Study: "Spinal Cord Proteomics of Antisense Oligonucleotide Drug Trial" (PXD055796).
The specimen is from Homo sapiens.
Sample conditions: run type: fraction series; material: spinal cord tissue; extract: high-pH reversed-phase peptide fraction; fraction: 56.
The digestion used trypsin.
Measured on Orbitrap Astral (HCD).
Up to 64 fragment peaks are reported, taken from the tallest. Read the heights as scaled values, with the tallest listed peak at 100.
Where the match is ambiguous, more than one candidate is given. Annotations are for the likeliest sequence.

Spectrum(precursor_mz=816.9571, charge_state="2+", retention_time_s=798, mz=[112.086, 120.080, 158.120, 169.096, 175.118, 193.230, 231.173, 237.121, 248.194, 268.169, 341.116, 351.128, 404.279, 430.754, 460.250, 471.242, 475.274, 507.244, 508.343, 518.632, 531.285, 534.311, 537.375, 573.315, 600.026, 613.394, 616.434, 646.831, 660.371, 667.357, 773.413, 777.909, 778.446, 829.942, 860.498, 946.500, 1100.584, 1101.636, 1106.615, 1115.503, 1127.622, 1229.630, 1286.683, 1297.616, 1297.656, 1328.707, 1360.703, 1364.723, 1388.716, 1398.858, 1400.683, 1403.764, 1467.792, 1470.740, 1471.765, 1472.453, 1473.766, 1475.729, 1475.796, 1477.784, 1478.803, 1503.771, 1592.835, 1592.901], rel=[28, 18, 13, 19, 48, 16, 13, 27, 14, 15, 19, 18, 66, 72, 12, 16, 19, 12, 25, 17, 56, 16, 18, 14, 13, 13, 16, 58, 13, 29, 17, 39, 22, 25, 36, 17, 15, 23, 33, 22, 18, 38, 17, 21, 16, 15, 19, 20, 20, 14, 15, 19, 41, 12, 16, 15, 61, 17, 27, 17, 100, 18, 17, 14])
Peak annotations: y1 +R = 175.118 | y4 +IGD = 460.250 | y5 +A = 531.285 | y7 +LE = 773.413 | y10 +EVV = 1100.584 | y11 +E = 1229.630 | b1 +[+304.2071]-V = 404.279 | b5 = 860.498 | R-NH3 immonium = 112.086
Peptide matches: {"[+304.2071]-VEEVVLEAIGDR": 0.99}
Modifications: a TMTpro tag on the N-terminus
Source protein: Paralemmin-3 (PALM3, A6NDB9)
Protein positions: 244-255
Taxon: Homo sapiens
Precursor neutral mass: 1631.900 Da